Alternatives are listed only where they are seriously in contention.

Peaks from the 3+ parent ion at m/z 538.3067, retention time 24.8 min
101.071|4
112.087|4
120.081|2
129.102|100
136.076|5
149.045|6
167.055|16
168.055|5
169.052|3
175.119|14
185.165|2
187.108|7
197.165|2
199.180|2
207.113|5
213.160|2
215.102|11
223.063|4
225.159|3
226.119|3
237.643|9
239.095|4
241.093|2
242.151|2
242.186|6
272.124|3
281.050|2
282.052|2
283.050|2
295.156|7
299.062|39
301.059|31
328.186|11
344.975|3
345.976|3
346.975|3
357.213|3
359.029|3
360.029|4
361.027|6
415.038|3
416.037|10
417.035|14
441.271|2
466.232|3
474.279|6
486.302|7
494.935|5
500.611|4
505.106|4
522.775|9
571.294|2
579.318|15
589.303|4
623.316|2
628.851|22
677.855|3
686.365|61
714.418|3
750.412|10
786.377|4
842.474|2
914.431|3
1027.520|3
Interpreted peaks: 175.119 y1, 474.279 y3, 237.643 y3++, 589.303 y4, 295.156 y4++, 466.232 y7++, 522.775 y8++, 579.318 y9++, 628.851 y10++, 686.365 y11++, 750.412 y12++, 500.611 y12+++, 242.186 b2, 357.213 b3, 571.294 y4-H2O, 786.377 y6-NH3, 914.431 y7-NH3, 1027.520 y8-NH3, 677.855 y11-NH3++, 225.159 b2-NH3, 328.186 int DVL, 441.271 int DVLL, 101.071 imm. Q, 112.087 imm. R-NH3
Suggested sequence: LKDVLLQVDDE[Methyl]RR
Conf.: 0.70
Next best: LKDVLLQVDDER[Methyl]R - 0.20
The fragments leave the site open.
Source protein: Myosin-9 (MYH9, P35579)
Location: 1844-1856

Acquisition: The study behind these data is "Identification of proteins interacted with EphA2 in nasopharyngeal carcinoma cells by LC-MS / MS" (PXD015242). The material is from Homo sapiens. Conditions of this sample: strain: 5-8F nasopharyngeal carcinoma cell line; material: cell lysate; health: nasopharyngeal carcinoma; extract: anti-EphA2 co-immunoprecipitate, SDS-PAGE in-gel tryptic digest. The proteins had been digested by trypsin. Fragmentation by HCD; spectra measured on Q Exactive.